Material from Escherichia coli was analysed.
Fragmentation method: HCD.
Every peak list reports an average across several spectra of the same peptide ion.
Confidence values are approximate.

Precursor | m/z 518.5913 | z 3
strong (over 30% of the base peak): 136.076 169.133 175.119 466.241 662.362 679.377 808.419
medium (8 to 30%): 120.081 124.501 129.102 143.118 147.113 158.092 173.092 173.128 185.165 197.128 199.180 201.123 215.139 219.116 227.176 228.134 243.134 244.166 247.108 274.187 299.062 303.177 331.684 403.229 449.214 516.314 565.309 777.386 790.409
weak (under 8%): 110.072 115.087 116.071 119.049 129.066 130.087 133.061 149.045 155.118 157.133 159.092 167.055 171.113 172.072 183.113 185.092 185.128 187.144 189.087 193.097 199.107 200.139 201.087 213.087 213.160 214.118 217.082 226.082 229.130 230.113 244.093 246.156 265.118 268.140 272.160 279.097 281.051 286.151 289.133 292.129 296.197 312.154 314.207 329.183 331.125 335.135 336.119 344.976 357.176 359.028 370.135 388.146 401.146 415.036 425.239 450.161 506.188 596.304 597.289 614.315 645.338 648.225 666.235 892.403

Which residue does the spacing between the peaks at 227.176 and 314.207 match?
The gap equals 87.031 and corresponds to serine (S), which has a residue mass of 87.032.

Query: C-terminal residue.
The residue is arginine (R).

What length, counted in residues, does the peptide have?
Peptide length = 14 residues.

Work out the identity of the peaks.
- internal-GA, 129.066
- immonium Y, 136.076
- y1-NH3, 158.092
- internal-PV-CO, 169.133
- internal-NG, 172.072
- internal-LS-CO, 173.128
- y1, 175.119
- internal-LS-H2O, 183.113
- internal-DP-CO, 185.092
- internal-SE-CO, 189.087
- internal-PV, 197.128
- a2, 199.180
- internal-LS, 201.123
- internal-DP, 213.087
- internal-SE, 217.082
- internal-EN-H2O, 226.082
- b2, 227.176
- y2-NH3, 229.130
- internal-EN, 244.093
- y2, 246.156
- internal-YD, 279.097
- y3-NH3, 286.151
- internal-YGA, 292.129
- b3-H2O, 296.197
- y3, 303.177
- internal-DPV, 312.154
- b3, 314.207
- internal-SEN, 331.125
- y6++, 331.684
- internal-NGY, 335.135
- internal-GYD, 336.119
- internal-SENG, 388.146
- b4-H2O, 425.239
- y4-NH3, 449.214
- internal-NGYD, 450.161
- y4, 466.241
- y5, 565.309
- b6-H2O, 596.304
- b6-NH3, 597.289
- b6, 614.315
- y6-NH3, 645.338
- y6, 662.362
- precursor++, 777.386
- b8, 892.403

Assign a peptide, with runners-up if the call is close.
LLSENGYDPVYGAR, near certain

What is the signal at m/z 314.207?
m/z 314.207 is due to b3, that is, the first 3 residues (LLS), charge 1+.